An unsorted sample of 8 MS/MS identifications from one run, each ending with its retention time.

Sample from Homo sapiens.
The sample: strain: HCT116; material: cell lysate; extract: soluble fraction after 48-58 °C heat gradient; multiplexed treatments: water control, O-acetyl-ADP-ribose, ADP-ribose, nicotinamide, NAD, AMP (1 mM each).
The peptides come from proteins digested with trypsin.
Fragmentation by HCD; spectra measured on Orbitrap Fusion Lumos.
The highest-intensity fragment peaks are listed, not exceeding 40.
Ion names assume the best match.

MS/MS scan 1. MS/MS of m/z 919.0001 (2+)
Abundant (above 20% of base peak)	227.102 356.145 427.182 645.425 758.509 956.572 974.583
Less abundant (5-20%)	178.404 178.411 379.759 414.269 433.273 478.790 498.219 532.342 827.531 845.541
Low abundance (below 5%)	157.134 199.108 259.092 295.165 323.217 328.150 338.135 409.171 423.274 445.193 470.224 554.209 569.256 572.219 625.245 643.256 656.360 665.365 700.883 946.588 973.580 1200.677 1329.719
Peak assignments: {"295.165": "y_2+ +LY", "433.273": "b_1+ +(+304.21)-Q", "532.342": "b_2+ +V", "645.425": "b_3+ +L", "758.509": "b_4+ +L", "845.541": "b_5+ +S", "974.583": "b_6+ +E", "1200.677": "b_8+ +PE", "1329.719": "b_9+ +E", "827.531": "b_5-H2O+", "956.572": "b_6-H2O+", "946.588": "a_6+", "199.108": "internal EP-CO", "227.102": "internal EP", "259.092": "internal EE", "338.135": "internal EPE-H2O", "356.145": "internal EPE", "427.182": "internal PEEA", "498.219": "internal PEEAA", "569.256": "internal PEEAAA"}
Best hit: (+304.21)-QVLLSEPEEAAALY
Reliability: 99%
Elution time: 77.5 minutes

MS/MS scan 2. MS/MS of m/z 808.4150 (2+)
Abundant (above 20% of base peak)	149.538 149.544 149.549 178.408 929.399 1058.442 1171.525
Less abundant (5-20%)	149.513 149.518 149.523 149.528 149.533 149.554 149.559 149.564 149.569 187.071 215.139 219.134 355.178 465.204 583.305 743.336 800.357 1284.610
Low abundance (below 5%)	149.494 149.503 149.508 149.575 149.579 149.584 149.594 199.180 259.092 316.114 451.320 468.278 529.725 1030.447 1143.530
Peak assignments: {"219.134": "y_2+ +TV", "468.278": "b_1+ +(+304.21)-Y", "583.305": "b_2+ +D", "743.336": "b_3+ +C(+57.02)", "800.357": "b_4+ +G", "929.399": "b_5+ +E", "1058.442": "b_6+ +E", "1171.525": "b_7+ +I", "1284.610": "b_8+ +L", "1030.447": "a_6+", "1143.530": "a_7+", "187.071": "internal GE", "215.139": "internal IT", "259.092": "internal EE", "316.114": "internal GEE"}
Best hit: (+304.21)-YDC(+57.02)GEEILITV
Reliability: 99%
Elution time: 79.0 minutes

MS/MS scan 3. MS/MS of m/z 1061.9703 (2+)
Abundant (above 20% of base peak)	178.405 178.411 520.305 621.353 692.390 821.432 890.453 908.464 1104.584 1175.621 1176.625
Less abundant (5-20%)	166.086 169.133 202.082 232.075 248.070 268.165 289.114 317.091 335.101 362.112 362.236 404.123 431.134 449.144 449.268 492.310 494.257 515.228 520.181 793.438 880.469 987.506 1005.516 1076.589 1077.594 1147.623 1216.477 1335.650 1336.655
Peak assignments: {"166.086": "y_1+ +F", "362.236": "b_1+ +(+304.21)-G", "449.268": "b_2+ +S", "520.305": "b_3+ +A", "621.353": "b_4+ +T", "692.390": "b_5+ +A", "821.432": "b_6+ +E", "908.464": "b_7+ +S", "1005.516": "b_8+ +P", "1104.584": "b_9+ +V", "1175.621": "b_10+ +A", "1335.650": "b_11+ +C(+57.02)", "890.453": "b_7-H2O+", "987.506": "b_8-H2O+", "492.310": "a_3+", "793.438": "a_6+", "880.469": "a_7+", "1076.589": "a_9+", "1147.623": "a_10+", "202.082": "internal SN", "232.075": "internal AC(+57.02)", "248.070": "internal C(+57.02)S", "268.165": "internal PVA", "289.114": "internal SNS", "317.091": "internal SC(+57.02)S-H2O", "335.101": "internal SC(+57.02)S", "362.112": "internal C(+57.02)SN", "449.144": "internal C(+57.02)SNS", "515.228": "internal PVAC(+57.02)S", "1077.594": "a_9+ iso1", "1176.625": "b_10+ iso1", "1336.655": "b_11+ iso1"}
Best hit: (+304.21)-GSATAESPVAC(+57.02)SNSC(+57.02)SSF
Reliability: 99%
Elution time: 21.1 minutes

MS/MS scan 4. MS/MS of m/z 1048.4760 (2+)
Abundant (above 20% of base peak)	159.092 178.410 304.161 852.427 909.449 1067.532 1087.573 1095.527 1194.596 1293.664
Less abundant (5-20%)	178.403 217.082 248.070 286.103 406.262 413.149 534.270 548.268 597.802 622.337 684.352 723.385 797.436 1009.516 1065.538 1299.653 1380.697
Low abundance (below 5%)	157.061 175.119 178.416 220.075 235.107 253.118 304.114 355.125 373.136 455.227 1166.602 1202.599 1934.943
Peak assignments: {"253.118": "y_2+ +SF", "413.149": "y_3+ +C(+57.02)", "406.262": "b_1+ +(+304.21)-T", "622.337": "b_3+ +SE", "723.385": "b_4+ +T", "852.427": "b_5+ +E", "909.449": "b_6+ +G", "1095.527": "b_7+ +W", "1194.596": "b_8+ +V", "1293.664": "b_9+ +V", "1380.697": "b_10+ +S", "235.107": "y_2-H2O+", "1067.532": "a_7+", "1166.602": "a_8+", "217.082": "internal SE", "220.075": "internal SC(+57.02)-CO", "248.070": "internal SC(+57.02)", "286.103": "internal SSE-H2O", "304.114": "internal SSE", "159.092": "imm. W"}
Best hit: (+304.21)-TSETEGWVVSSESC(+57.02)SF
Reliability: 99%
Elution time: 53.9 minutes

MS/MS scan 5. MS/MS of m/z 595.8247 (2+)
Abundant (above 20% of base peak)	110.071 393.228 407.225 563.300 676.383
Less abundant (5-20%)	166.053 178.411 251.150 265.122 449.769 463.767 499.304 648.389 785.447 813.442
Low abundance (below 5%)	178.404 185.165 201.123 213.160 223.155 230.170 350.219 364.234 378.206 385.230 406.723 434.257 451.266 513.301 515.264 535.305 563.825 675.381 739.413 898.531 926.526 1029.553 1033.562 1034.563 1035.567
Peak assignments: {"515.264": "y_4+", "434.257": "b_1+ +(+304.21)-E", "563.300": "b_2+ +E", "676.383": "b_3+ +L", "1035.567": "b_6+ +M(+15.99)LV", "350.219": "y_3-H2O+", "451.266": "y_4-CH4SO+", "535.305": "a_2+", "648.389": "a_3+", "563.825": "parent-CH4SO++", "110.071": "imm. H"}
Best hit: (+304.21)-EELM(+15.99)LVH
Reliability: 90%
Elution time: 25.0 minutes

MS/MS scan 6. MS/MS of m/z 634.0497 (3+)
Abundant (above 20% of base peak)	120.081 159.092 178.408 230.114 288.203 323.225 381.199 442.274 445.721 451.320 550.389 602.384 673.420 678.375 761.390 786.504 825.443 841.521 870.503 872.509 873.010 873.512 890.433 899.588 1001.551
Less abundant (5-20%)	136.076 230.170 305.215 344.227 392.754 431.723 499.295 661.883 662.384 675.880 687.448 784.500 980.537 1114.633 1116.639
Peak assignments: {"451.320": "y_1+ +K(+304.21)", "550.389": "y_2+ +V", "687.448": "y_3+ +H", "344.227": "y_3++", "784.500": "y_4+ +P", "392.754": "y_4++", "841.521": "y_5+ +G", "1001.551": "y_6+ +C(+57.02)", "1114.633": "y_7+ +L", "602.384": "b_3+ +(+304.21)-PTV", "673.420": "b_4+ +A", "786.504": "b_5+ +L", "899.588": "b_6+ +L", "1116.639": "b_8+ +C(+57.02)G", "675.880": "b_10++ +PH", "305.215": "intact tag"}
Best hit: (+304.21)-PTVALLC(+57.02)GPHVK(+304.21)
Reliability: 99%
Elution time: 45.9 minutes

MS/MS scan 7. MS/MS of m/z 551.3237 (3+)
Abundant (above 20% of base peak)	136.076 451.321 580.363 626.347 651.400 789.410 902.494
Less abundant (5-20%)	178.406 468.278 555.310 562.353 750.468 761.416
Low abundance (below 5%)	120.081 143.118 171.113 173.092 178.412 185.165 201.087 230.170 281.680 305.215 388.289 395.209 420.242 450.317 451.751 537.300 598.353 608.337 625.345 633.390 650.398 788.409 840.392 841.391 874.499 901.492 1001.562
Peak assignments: {"451.321": "y_1+ +K(+304.21)", "580.363": "y_2+ +E", "651.400": "y_3+ +A", "750.468": "y_4+ +V", "468.278": "b_1+ +(+304.21)-Y", "555.310": "b_2+ +S", "626.347": "b_3+ +A", "789.410": "b_4+ +Y", "902.494": "b_5+ +L", "1001.562": "b_6+ +V", "562.353": "y_2-H2O+", "281.680": "y_2-H2O++", "633.390": "y_3-H2O+", "537.300": "b_2-H2O+", "608.337": "b_3-H2O+", "598.353": "a_3+", "761.416": "a_4+", "874.499": "a_5+", "143.118": "internal VA-CO", "171.113": "internal VA", "173.092": "internal AE-CO", "201.087": "internal AE", "136.076": "imm. Y", "305.215": "intact tag"}
Best hit: (+304.21)-YSAYLVAEK(+304.21)
Reliability: 99%
Elution time: 37.6 minutes

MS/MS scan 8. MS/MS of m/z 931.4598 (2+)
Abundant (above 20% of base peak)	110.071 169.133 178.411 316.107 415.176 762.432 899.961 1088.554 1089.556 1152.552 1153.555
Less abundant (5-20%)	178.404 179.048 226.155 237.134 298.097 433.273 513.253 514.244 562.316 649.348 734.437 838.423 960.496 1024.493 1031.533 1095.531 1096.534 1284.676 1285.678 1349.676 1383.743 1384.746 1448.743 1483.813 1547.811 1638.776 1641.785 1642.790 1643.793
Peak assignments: {"179.048": "y_1+ +C(+57.02)", "316.107": "y_2+ +H", "415.176": "y_3+ +V", "514.244": "y_4+ +V", "838.423": "y_8+", "433.273": "b_1+ +(+304.21)-Q", "562.316": "b_2+ +E", "649.348": "b_3+ +S", "762.432": "b_4+ +I", "1024.493": "b_6+ +M(+15.99)D", "1095.531": "b_7+ +A", "1152.552": "b_8+ +G", "298.097": "y_2-H2O+", "960.496": "b_6-CH4SO+", "1031.533": "b_7-CH4SO+", "1088.554": "b_8-CH4SO+", "1284.676": "b_10-CH4SO+", "1383.743": "b_11-CH4SO+", "734.437": "a_4+", "237.134": "internal VH", "110.071": "imm. H", "1089.556": "b_8-CH4SO+ iso1", "1096.534": "b_7+ iso1", "1153.555": "b_8+ iso1"}
Best hit: (+304.21)-QESIM(+15.99)DAGPVVVHC(+57.02)
Reliability: 99%
Elution time: 23.4 minutes